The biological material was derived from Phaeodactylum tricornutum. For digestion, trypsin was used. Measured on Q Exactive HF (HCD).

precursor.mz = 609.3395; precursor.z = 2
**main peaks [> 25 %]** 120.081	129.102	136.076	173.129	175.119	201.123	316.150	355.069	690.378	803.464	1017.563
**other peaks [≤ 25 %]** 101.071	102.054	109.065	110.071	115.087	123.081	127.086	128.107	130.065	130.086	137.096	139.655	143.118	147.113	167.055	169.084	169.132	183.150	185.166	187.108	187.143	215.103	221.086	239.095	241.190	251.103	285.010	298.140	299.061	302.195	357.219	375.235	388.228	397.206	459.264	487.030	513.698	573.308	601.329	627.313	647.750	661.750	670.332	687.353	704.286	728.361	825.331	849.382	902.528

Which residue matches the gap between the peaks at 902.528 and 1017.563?
Here the gap is 115.035, a match for aspartate (D) with its residue mass of 115.027.

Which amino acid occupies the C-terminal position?
R = arginine.

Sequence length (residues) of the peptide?
11 residues long.

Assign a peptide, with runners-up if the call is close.
TVDVLSLDSIR - confident

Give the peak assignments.
173.13 = a2 | 175.12 = y1 | 1017.56 = y9 | 316.15 = b3 | 803.46 = y7 | 201.12 = b2 | 690.38 = y6 | 375.24 = y3 | 187.11 = VD-CO internal | 902.53 = y8 | 215.10 = VD internal | 298.14 = b3-H2O | 397.21 = b4-H2O

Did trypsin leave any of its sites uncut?
Zero.